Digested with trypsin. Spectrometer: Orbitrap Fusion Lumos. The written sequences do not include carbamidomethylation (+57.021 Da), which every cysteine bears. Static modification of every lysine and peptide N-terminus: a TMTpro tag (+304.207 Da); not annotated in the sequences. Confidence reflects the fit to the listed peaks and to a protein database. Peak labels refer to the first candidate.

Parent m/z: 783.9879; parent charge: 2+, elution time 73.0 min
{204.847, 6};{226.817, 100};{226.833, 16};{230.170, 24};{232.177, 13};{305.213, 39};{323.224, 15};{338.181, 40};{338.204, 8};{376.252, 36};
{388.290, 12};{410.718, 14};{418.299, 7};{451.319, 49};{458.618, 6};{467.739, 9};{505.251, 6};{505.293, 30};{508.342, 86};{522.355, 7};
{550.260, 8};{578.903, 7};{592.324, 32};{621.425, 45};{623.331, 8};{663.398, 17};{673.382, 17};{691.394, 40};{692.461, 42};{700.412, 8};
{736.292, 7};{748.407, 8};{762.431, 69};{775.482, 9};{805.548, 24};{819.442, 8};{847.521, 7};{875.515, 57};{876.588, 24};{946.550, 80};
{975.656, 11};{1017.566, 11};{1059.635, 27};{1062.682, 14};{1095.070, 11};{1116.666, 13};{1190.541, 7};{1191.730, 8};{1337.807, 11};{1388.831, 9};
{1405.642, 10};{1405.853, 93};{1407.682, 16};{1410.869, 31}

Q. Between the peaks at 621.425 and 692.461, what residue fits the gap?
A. The peaks are 71.036 apart, matching alanine (A) with residue mass 71.037.

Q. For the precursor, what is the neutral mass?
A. From (m/z − 1.00728) × 2 we get 1565.961 Da.

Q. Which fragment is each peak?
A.
- 451.319: y1+
- 508.342: y2+
- 621.425: y3+
- 692.461: y4+
- 805.548: y5+
- 876.588: y6+
- 975.656: y7+
- 1062.682: y8+
- 1191.730: y9+
- 376.252: b1+
- 505.293: b2+
- 592.324: b3+
- 691.394: b4+
- 762.431: b5+
- 875.515: b6+
- 946.550: b7+
- 1059.635: b8+
- 1116.666: b9+
- 673.382: b4-H2O+
- 663.398: a4+
- 847.521: a6+
- 775.482: prec-NH3++
- 305.213: cleaved tag

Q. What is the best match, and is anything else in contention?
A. AESVALALGK (0.99)

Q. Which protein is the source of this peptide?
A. Probable acylneuraminate cytidylyltransferase (neuA, Q6MME8), residues 219 to 228.

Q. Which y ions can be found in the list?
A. y1, y2, y3, y4, y5, y6, y7, y8 and y9.

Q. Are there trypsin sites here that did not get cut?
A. The peptide contains none.

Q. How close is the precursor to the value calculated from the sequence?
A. The computed m/z is 783.9892; the error is therefore -1.6 ppm.